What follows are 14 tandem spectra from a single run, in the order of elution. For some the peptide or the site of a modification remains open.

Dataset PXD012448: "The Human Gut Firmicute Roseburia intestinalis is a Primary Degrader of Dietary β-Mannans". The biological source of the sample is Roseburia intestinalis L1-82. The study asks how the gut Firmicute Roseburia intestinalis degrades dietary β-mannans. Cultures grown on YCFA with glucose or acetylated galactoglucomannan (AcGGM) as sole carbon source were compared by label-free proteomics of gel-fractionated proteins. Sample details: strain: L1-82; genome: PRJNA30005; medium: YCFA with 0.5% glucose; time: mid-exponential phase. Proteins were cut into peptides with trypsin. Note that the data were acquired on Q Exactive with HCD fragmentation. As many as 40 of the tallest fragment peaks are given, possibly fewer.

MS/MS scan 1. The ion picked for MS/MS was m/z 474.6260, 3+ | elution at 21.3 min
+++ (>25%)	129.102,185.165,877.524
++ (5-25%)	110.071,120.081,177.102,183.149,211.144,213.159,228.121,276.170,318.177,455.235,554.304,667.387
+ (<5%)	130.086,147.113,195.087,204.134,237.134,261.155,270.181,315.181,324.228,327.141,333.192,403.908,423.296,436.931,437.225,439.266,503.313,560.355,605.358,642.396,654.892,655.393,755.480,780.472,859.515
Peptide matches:
  LVGFKPIIVHGGGK 0.99
Calculated monoisotopic mass: 1420.8555 Da; Explained intensity: 96%; Protein: Acetylglutamate kinase (argB, C7GEI0)
Peak labels:
129.102 y1-18
185.165 a2
877.524 y9
455.235 y5
318.177 y4
110.071 H immonium
213.159 b2
554.304 y6
120.081 F immonium
667.387 y7
183.149 int(PI-28)
228.121 y5(2+)
211.144 int(PI)
276.170 int(FK)
503.313 y10(2+)
439.266 y9(2+)
755.480 b7
605.358 y12(2+)
324.228 int(PII)
655.393 y13(2+) isotope
195.087 int(HG)
780.472 y8
261.155 y3
130.086 y1-17
204.134 y2
147.113 y1
560.355 int(PIIVH)
654.892 y13(2+)
423.296 int(PIIV)
270.181 b3
436.931 y13(3+)
403.908 y12(3+)
237.134 int(VH)
333.192 int(GFK)
642.396 b6

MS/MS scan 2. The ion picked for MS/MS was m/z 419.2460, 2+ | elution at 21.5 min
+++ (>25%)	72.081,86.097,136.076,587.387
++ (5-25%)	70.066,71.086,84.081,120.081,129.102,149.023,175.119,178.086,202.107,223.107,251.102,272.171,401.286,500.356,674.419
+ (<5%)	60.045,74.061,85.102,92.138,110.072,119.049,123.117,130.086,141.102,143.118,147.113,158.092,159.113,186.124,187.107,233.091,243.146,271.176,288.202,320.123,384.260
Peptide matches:
  YSSVLLR 0.99
Calculated monoisotopic mass: 836.4756 Da; Explained intensity: 71%; Protein: tRNA (guanine-N(7)-)-methyltransferase (trmB, C7G965)
Peak labels:
136.076 Y immonium
86.097 L/I immonium
72.081 V immonium
587.387 y5
223.107 a2
674.419 y6
175.119 y1
401.286 y3
500.356 y4
251.102 b2
233.091 b2-18
288.202 y2
159.113 int(SV-28)
271.176 y2-17
187.107 int(SV)
320.123 b3-18
60.045 S immonium
158.092 y1-17
384.260 y3-17

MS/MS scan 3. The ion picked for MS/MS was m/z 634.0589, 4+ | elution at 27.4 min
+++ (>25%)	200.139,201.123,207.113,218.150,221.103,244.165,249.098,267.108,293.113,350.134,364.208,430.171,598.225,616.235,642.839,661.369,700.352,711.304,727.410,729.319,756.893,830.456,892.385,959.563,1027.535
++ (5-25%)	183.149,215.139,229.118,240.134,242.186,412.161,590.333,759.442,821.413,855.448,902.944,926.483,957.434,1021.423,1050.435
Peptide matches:
  EHYADIYEIDEKTAGHAMQLAK 0.99
Calculated monoisotopic mass: 2532.1955 Da; Explained intensity: 70%
Peak labels:
249.098 b2-18
729.319 b6
598.225 b5-18
267.108 b2
616.235 b5
700.352 y13(2+)
1027.535 y10
200.139 y2-18
201.123 y2-17
350.134 int(YAD)
293.113 int(YE)
218.150 y2
430.171 b3
661.369 y6
892.385 b7
756.893 y14(2+)
711.304 b6-18
642.839 y12(2+)
229.118 int(DI)
855.448 y8
590.333 y5
926.483 y9
412.161 b3-18
821.413 y15(2+)
1021.423 b8
902.944 y16(2+)

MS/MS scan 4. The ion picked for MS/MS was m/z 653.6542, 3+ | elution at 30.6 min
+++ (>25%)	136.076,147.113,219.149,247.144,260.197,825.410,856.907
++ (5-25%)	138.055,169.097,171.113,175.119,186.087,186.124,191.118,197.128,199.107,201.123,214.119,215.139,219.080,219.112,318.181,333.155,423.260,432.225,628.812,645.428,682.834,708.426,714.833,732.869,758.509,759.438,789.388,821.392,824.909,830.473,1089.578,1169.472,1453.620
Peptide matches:
  VFANVGDAMREGM[Oxidation]AAYIK 0.50
  VFANVGDAM[Oxidation]REGMAAYIK 0.40
Protein: 3-methyl-2-oxobutanoate hydroxymethyltransferase (panB, C7GCJ1)
Peak labels for the first candidate:
219.149 a2
247.144 b2
136.076 Y immonium
147.113 y1
260.197 y2
856.907 y16(2+)
825.410 y16-64(2+) isotope
824.909 y16-64(2+)
714.833 y13(2+)
682.834 y13-64(2+)
186.087 int(AN)
186.124 int(NV-28)
789.388 y15-64(2+)
423.260 y3
191.118 int(FA-28)
333.155 int(FAN)
821.392 y15(2+)
219.112 int(FA)
628.812 y11(2+)
318.181 b3
432.225 b4
214.119 int(NV)
219.080 int(M[Oxidation]A)

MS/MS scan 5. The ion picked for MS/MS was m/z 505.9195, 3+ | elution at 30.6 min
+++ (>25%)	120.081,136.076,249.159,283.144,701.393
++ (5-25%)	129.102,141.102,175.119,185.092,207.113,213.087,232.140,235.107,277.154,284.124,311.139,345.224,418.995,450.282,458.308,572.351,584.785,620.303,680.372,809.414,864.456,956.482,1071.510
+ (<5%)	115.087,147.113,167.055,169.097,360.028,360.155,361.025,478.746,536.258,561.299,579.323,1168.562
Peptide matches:
  LYAPDFETEFRK 0.99
Calculated monoisotopic mass: 1514.7405 Da; Explained intensity: 74%; Protein: Precorrin-4 C(11)-methyltransferase (cobM, C7GA35)
Peak labels:
136.076 Y immonium
120.081 F immonium
249.159 a2
584.785 y9(2+)
213.087 int(PD)
680.372 y5
1071.510 y8
277.154 b2
956.482 y7
129.102 y1-18
141.102 int(AP-28)
185.092 int(PD-28)
809.414 y6
450.282 y3
207.113 int(YA-28)
620.303 y10(2+)
235.107 int(YA)
284.124 int(APD)
1168.562 y9
360.155 int(PDF)
579.323 y4
147.113 y1
478.746 y7(2+)
169.097 int(AP)
536.258 y8(2+)

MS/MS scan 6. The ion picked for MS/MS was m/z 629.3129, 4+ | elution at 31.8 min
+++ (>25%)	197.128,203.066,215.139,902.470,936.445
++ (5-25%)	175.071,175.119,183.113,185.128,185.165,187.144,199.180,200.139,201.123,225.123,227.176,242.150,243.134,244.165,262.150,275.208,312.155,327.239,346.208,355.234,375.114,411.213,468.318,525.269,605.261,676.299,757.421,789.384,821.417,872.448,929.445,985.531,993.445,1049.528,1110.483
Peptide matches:
  EISDGDFFKNQALLDGM[Oxidation]ENVKK 0.60
Peak labels:
215.139 a2
936.445 y8
1049.528 y9
225.123 b2-18
821.417 y7
872.448 y8-64
275.208 y2
312.155 b3-18
411.213 y7(2+)
243.134 b2
375.114 int(SDGD)
525.269 y9(2+)
985.531 y9-64
757.421 y7-64

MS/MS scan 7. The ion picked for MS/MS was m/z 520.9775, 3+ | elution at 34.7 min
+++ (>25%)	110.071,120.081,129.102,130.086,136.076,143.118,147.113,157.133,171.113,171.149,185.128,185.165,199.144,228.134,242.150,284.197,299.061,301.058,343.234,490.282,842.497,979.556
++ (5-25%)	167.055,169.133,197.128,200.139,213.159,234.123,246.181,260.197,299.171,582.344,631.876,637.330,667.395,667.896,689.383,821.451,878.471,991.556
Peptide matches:
  GGIAVAIHSELGIPVK 0.99
Calculated monoisotopic mass: 1559.9035 Da; Explained intensity: 47%; Protein: Signal recognition particle receptor FtsY (ftsY, C7GEW1)
Peak labels:
343.234 y3
147.113 y1
228.134 b3
129.102 y1-18
242.150 int(GIA)
490.282 y9(2+)
110.071 H immonium
130.086 y1-17
842.497 y8
284.197 int(IAV)
979.556 y9
667.896 y13(2+) isotope
667.395 y13(2+)
200.139 a3
631.876 y12(2+)
299.171 b4
246.181 y2
582.344 y11(2+)

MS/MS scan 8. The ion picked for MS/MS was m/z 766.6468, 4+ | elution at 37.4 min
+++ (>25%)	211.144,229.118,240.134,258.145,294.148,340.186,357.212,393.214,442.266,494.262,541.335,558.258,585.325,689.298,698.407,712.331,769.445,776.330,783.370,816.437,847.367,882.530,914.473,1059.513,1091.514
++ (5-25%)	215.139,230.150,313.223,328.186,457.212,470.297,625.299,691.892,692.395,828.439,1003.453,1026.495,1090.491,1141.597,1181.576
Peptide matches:
  AIKEVIDIPLELHTHYTSGVASMTYM[Oxidation]K 0.99
Calculated monoisotopic mass: 3062.5457 Da; Explained intensity: 79%; Protein: Conserved carboxylase domain protein (RIL182_02104, C7GDI5)
Peak labels:
769.445 b7
847.367 y7
776.330 y6
442.266 b4
882.530 b8
541.335 b5
783.370 y7-64
558.258 y4
294.148 y2
240.134 int(KE-18)
340.186 int(PLE)
1091.514 y19(2+)
229.118 int(EV)
258.145 int(KE)
712.331 y6-64
689.298 y5
211.144 int(IP)
357.212 int(KEV)
393.214 y3-64
494.262 y4-64
1059.513 y19-64(2+)
1090.491 y10
457.212 y3
328.186 int(VID)
230.150 y2-64
470.297 int(IKEV)
625.299 y5-64
313.223 b3
1003.453 y9
1026.495 y10-64

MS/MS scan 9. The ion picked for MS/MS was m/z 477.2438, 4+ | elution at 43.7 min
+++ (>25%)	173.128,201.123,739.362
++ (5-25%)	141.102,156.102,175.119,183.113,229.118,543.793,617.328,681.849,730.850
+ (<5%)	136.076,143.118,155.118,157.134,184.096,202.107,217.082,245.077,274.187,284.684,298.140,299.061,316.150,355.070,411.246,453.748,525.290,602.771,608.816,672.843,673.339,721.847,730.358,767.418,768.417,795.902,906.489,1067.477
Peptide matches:
  DISLDEFYREINHVR 0.99
Calculated monoisotopic mass: 1904.9381 Da; Explained intensity: 71%; Protein: Metal-dependent carboxypeptidase (ypwA, C7G902)
Peak labels:
201.123 a2
739.362 y11(2+)
681.849 y10(2+)
175.119 y1
617.328 y9(2+)
730.850 y11-17(2+)
229.118 b2
543.793 y8(2+)
245.077 int(DE)
525.290 y4
136.076 Y immonium
316.150 b3
795.902 y12(2+)
730.358 y11-18(2+)
274.187 y2
673.339 y10-17(2+)
217.082 int(DE-28)
672.843 y10-18(2+)
411.246 y3
906.489 y7-17
608.816 y9-17(2+)
298.140 b3-18
453.748 y7-17(2+)
767.418 y6

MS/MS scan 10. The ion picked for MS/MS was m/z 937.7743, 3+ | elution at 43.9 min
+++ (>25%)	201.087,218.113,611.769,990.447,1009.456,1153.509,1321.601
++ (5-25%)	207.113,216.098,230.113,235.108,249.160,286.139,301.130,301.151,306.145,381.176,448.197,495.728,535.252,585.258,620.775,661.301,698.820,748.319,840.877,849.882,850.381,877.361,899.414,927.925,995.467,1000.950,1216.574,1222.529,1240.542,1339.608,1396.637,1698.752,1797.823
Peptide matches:
  YHFHYELYSVGSSQVGYIASAAYAQ 0.99
Calculated monoisotopic mass: 2810.2976 Da; Explained intensity: 93%
Peak labels:
218.113 y2
990.447 b7
611.769 b9-18(2+)
1153.509 b8
201.087 y2-17
1009.456 b17(2+)
1321.601 b10-18
927.925 b16(2+)
877.361 b6
301.130 b2
620.775 b9(2+)
1222.529 b9-18
1240.542 b9
1339.608 b10
207.113 int(AY-28)
235.108 int(AY)
899.414 b15(2+)
216.098 int(SQ)
381.176 y3
661.301 b10-18(2+)
585.258 b4
1396.637 b11
495.728 b7(2+)
230.113 int(ASA)
840.877 b14-18(2+)
850.381 b14(2+) isotope
1000.950 b17-17(2+)
301.151 int(ASAA)
698.820 b11(2+)
448.197 b3
849.882 b14(2+)
748.319 b5
1797.823 b15
1698.752 b14
306.145 int(AAY)

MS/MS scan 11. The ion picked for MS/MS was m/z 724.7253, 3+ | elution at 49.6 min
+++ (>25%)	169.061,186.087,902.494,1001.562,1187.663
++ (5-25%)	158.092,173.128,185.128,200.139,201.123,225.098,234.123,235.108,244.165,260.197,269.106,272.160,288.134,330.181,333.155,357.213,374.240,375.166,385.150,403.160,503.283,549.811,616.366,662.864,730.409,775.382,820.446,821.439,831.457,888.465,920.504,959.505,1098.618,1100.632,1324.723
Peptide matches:
  ANFSLAIMHSVVATNLENLK 0.99
Calculated monoisotopic mass: 2171.1409 Da; Explained intensity: 77%; Protein: Major capsid protein (RIL182_02242, C7GC03)
Peak labels:
186.087 b2
169.061 b2-17
1001.562 y9
902.494 y8
1187.663 y11
374.240 y3
831.457 y7
272.160 int(SLA)
269.106 int(MH)
662.864 y12(2+)
1324.723 y12
201.123 int(SL)
730.409 y6
333.155 b3
503.283 y4
1100.632 y10
616.366 y5
920.504 y17(2+)
260.197 y2
403.160 b4-17
225.098 int(HS)
235.108 int(FS)
185.128 int(LA)
173.128 int(SL-28)
820.446 y15(2+)
357.213 y3-17
158.092 a2

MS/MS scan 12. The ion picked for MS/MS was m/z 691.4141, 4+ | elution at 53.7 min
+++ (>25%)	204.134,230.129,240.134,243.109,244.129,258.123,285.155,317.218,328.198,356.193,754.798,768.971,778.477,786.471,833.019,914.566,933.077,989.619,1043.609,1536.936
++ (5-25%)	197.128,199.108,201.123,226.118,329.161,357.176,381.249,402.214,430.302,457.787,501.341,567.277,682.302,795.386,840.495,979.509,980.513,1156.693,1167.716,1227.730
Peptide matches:
  TAAWAGNILSIKPVIAIEKGEVAILGK 0.99
Calculated monoisotopic mass: 2761.6106 Da; Explained intensity: 84%
Peak labels:
258.123 int(AW)
204.134 y2
244.129 b3
230.129 int(AW-28)
317.218 y3
786.471 y8
243.109 int(AGN)
1536.936 y15
768.971 y15(2+)
1043.609 y10
356.193 int(AGNI)
989.619 y19(2+)
778.477 y23(3+)
933.077 y18(2+)
914.566 y9
285.155 int(GNI)
833.019 y16(2+)
754.798 y22(3+)
1227.730 y12
197.128 int(PV)
329.161 int(AAW)
381.249 int(PVIA)
430.302 y4
1156.693 y11
457.787 y9(2+)
201.123 int(LS)
226.118 b3-18
840.495 y24(3+)
357.176 int(GEVA)
501.341 y5

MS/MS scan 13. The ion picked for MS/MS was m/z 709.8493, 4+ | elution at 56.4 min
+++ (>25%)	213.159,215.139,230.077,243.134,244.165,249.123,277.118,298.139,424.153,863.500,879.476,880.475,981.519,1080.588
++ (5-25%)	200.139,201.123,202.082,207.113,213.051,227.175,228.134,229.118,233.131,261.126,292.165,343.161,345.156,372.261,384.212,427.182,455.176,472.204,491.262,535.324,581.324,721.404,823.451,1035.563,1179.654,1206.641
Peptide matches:
  FEM[Oxidation]ITDMFDKELGDLGVGTWYKPK 0.80
  FEMITDM[Oxidation]FDKELGDLGVGTWYKPK 0.05
Protein: Aminotransferase/MSMEI_6121 (RIL182_03212, C7G766)
Peak labels for the first candidate:
249.123 a2
244.165 y2
879.476 y7
424.153 b3
277.118 b2
343.161 int(GDLG)
721.404 y5
535.324 y4
345.156 int(GTW)
1035.563 y9
372.261 y3

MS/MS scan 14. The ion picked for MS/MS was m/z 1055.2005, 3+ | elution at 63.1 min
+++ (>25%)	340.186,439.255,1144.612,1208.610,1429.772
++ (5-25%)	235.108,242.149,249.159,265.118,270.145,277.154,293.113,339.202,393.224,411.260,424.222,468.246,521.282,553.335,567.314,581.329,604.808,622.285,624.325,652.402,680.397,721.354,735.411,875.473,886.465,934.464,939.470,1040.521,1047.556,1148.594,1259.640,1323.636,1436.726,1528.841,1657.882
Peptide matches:
  YLFVSNAGVNTVVAYEIDPATGM[Oxidation]LTQAFR 0.90
Calculated monoisotopic mass: 3162.5696 Da; Explained intensity: 41%; Protein: 6-phosphogluconolactonase (pgl_2, C7GD36)
Peak labels:
1144.612 y11-64
1208.610 y11
277.154 b2
1323.636 y12
604.808 y11(2+)
249.159 a2
424.222 b3
939.470 y8
1259.640 y12-64
934.464 b9-17
1040.521 y9
875.473 y8-64
270.145 int(PAT)
393.224 y3
1047.556 y10-64
1436.726 y13
521.282 y4
735.411 y6